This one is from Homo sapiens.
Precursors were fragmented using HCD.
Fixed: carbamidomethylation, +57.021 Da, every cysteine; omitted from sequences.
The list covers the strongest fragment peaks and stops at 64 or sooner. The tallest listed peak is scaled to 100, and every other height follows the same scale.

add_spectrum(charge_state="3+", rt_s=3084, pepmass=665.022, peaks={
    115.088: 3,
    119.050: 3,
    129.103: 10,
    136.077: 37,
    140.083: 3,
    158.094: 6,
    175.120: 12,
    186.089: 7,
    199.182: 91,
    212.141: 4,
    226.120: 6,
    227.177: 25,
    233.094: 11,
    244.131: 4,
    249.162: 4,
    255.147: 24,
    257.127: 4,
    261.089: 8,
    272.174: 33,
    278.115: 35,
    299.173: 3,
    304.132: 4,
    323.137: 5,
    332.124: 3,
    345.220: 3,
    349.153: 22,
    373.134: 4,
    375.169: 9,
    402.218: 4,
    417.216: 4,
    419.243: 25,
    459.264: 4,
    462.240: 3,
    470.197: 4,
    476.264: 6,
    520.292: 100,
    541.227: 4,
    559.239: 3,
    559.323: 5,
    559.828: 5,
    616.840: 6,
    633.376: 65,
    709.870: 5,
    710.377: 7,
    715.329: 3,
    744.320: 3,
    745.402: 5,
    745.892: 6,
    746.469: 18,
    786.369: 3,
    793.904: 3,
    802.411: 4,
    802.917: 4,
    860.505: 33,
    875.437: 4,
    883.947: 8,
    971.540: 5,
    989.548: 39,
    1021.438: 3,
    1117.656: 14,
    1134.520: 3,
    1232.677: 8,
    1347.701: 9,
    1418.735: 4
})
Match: LIYNAADDKENLITFPR
Assignment confidence: 0.99
Chemical formula: C90H141N23O28 | Calculated monoisotopic mass: 1992.0316 Da | Backbone bonds with an ion: 13 of 16 | Protein: Acetyl-coenzyme A thioesterase (ACOT12, Q8WYK0) | Protein's organism: Homo sapiens | Precursor neutral mass: 1992.044 Da
Assigned peaks:
Imm-Y 136.077
y_1-NH3 158.094
y_1 175.120
int(NA) 186.089
a_2 199.182
b_2 227.177
int(DK) 244.131
y_2-NH3 255.147
int(NAA) 257.127
y_2 272.174
int(YN) 278.115
int(YNA) 349.153
y_3-NH3 402.218
y_3 419.243
int(ITFP) 459.264
int(IYNA) 462.240
y_4 520.292
y_9²⁺ 559.323
y_9²⁺ iso1 559.828
y_10²⁺ 616.840
y_5 633.376
y_12²⁺ 709.870
y_12²⁺ iso1 710.377
y_14-NH3²⁺ 793.904
y_14²⁺ 802.411
y_14²⁺ iso1 802.917
y_7 860.505
y_15-NH3²⁺ 875.437
y_15²⁺ 883.947
y_8-H2O 971.540
y_8 989.548
y_10 1232.677
y_11 1347.701
y_12 1418.735